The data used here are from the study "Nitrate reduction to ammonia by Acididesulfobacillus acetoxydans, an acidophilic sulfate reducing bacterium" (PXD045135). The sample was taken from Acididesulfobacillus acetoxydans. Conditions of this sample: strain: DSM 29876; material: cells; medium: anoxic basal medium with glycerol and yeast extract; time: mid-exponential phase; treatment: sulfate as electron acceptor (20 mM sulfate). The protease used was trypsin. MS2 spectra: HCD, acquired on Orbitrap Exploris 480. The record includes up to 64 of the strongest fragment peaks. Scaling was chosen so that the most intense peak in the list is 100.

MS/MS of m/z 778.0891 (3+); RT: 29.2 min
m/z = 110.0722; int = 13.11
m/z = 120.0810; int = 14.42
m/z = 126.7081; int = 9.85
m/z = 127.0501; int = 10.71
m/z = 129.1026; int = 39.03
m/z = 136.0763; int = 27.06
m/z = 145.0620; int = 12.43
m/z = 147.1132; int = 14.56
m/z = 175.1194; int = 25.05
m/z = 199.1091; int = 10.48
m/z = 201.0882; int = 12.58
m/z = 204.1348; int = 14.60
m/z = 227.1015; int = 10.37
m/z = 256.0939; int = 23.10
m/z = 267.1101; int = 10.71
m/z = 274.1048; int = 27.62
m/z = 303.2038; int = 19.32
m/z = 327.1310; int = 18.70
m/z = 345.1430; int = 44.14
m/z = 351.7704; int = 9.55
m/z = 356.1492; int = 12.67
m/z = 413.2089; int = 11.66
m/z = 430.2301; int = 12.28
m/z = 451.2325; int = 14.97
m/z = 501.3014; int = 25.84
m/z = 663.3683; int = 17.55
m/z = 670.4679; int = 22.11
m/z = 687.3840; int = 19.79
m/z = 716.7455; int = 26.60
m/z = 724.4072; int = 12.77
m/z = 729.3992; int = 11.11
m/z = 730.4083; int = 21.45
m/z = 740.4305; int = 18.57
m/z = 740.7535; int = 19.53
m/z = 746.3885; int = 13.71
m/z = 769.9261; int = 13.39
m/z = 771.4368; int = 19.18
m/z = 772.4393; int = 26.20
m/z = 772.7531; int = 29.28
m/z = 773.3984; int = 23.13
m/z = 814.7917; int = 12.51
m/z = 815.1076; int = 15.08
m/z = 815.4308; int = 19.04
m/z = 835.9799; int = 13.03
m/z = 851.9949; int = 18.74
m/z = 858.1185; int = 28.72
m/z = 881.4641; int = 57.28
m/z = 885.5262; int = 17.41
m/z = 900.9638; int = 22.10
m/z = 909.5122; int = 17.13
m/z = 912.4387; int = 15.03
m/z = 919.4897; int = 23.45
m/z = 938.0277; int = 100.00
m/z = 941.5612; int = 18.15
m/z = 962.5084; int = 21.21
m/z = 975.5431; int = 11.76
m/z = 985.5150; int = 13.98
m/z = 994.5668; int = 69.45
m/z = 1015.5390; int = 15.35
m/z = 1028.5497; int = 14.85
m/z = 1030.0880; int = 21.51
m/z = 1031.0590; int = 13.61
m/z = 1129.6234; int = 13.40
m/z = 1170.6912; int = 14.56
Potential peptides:
1. GSEALGDATVKLRYPDGSLVVGK (confidence 90%)
PTMs: none; Molecular formula: C102H170N28O34; Calculated monoisotopic mass: 2331.2434 Da; Precursor mass error: +0.9 ppm; Explained intensity: 38%; Bond coverage: 9 of 22; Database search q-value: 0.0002; Taxon: Acididesulfobacillus acetoxydans; Measured neutral mass: 2331.245 Da
Labelled peaks:
m/z = 110.0722; int = 13.11; assignment = none
m/z = 120.0810; int = 14.42; assignment = none
m/z = 126.7081; int = 9.85; assignment = none
m/z = 127.0501; int = 10.71; assignment = b2-H2O
m/z = 129.1026; int = 39.03; assignment = y1-H2O
m/z = 136.0763; int = 27.06; assignment = Imm-Y
m/z = 145.0620; int = 12.43; assignment = b2
m/z = 147.1132; int = 14.56; assignment = y1
m/z = 175.1194; int = 25.05; assignment = none
m/z = 199.1091; int = 10.48; assignment = none
m/z = 201.0882; int = 12.58; assignment = none
m/z = 204.1348; int = 14.60; assignment = y2
m/z = 227.1015; int = 10.37; assignment = none
m/z = 256.0939; int = 23.10; assignment = b3-H2O
m/z = 267.1101; int = 10.71; assignment = none
m/z = 274.1048; int = 27.62; assignment = b3
m/z = 303.2038; int = 19.32; assignment = y3
m/z = 327.1310; int = 18.70; assignment = b4-H2O
m/z = 345.1430; int = 44.14; assignment = b4
m/z = 351.7704; int = 9.55; assignment = none
m/z = 356.1492; int = 12.67; assignment = none
m/z = 413.2089; int = 11.66; assignment = none
m/z = 430.2301; int = 12.28; assignment = none
m/z = 451.2325; int = 14.97; assignment = none
m/z = 501.3014; int = 25.84; assignment = none
m/z = 663.3683; int = 17.55; assignment = none
m/z = 670.4679; int = 22.11; assignment = none
m/z = 687.3840; int = 19.79; assignment = none
m/z = 716.7455; int = 26.60; assignment = none
m/z = 724.4072; int = 12.77; assignment = none
m/z = 729.3992; int = 11.11; assignment = none
m/z = 730.4083; int = 21.45; assignment = none
m/z = 740.4305; int = 18.57; assignment = none
m/z = 740.7535; int = 19.53; assignment = none
m/z = 746.3885; int = 13.71; assignment = none
m/z = 769.9261; int = 13.39; assignment = none
m/z = 771.4368; int = 19.18; assignment = none
m/z = 772.4393; int = 26.20; assignment = none
m/z = 772.7531; int = 29.28; assignment = none
m/z = 773.3984; int = 23.13; assignment = none
m/z = 814.7917; int = 12.51; assignment = none
m/z = 815.1076; int = 15.08; assignment = none
m/z = 815.4308; int = 19.04; assignment = none
m/z = 835.9799; int = 13.03; assignment = none
m/z = 851.9949; int = 18.74; assignment = y16²⁺
m/z = 858.1185; int = 28.72; assignment = none
m/z = 881.4641; int = 57.28; assignment = none
m/z = 885.5262; int = 17.41; assignment = none
m/z = 900.9638; int = 22.10; assignment = none
m/z = 909.5122; int = 17.13; assignment = y17²⁺
m/z = 912.4387; int = 15.03; assignment = none
m/z = 919.4897; int = 23.45; assignment = none
m/z = 938.0277; int = 100.00; assignment = y18²⁺
m/z = 941.5612; int = 18.15; assignment = none
m/z = 962.5084; int = 21.21; assignment = none
m/z = 975.5431; int = 11.76; assignment = none
m/z = 985.5150; int = 13.98; assignment = none
m/z = 994.5668; int = 69.45; assignment = y19²⁺
m/z = 1015.5390; int = 15.35; assignment = b20²⁺
m/z = 1028.5497; int = 14.85; assignment = none
m/z = 1030.0880; int = 21.51; assignment = y20²⁺
m/z = 1031.0590; int = 13.61; assignment = none
m/z = 1129.6234; int = 13.40; assignment = y22-NH3²⁺
m/z = 1170.6912; int = 14.56; assignment = none